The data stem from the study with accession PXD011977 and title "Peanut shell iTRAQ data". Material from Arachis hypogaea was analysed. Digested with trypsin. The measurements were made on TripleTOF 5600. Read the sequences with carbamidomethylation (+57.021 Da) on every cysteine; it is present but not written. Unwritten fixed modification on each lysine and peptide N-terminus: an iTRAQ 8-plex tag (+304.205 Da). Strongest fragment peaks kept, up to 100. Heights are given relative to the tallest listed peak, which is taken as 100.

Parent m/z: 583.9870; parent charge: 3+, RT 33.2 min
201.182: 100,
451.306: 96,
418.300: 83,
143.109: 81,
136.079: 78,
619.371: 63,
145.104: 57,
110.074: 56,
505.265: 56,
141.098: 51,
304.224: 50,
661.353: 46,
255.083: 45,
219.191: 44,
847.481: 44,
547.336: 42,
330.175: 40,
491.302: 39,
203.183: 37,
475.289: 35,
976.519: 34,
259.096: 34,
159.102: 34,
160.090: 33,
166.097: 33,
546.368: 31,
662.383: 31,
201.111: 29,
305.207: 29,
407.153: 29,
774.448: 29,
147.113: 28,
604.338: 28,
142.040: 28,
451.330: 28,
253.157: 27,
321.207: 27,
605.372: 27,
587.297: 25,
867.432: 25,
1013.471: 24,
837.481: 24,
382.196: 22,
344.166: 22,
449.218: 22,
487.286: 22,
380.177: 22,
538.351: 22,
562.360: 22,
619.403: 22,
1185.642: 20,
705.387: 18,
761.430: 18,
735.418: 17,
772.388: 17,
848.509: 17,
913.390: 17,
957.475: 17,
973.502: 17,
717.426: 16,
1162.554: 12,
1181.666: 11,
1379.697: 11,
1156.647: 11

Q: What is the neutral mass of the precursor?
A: 1748.939 Da, the result of (m/z minus 1.00728) times 3.

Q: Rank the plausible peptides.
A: LSNLDELGVTTGAR
Certainty: 99%

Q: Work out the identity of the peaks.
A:
505.265,y5
604.338,y6
661.353,y7
774.448,y8
418.300,b1
619.371,b3
847.481,b5
976.519,b6

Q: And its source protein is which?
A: HECT-type E3 ubiquitin transferase (Ahy_A03g016420, A0A445E3E8), residues 1476 to 1489 (other genes whose proteins hold it: 1).

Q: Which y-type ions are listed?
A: y5, y6, y7 and y8.

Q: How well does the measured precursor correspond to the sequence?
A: Referenced to the computed m/z of 583.9931, the error is -10.5 ppm.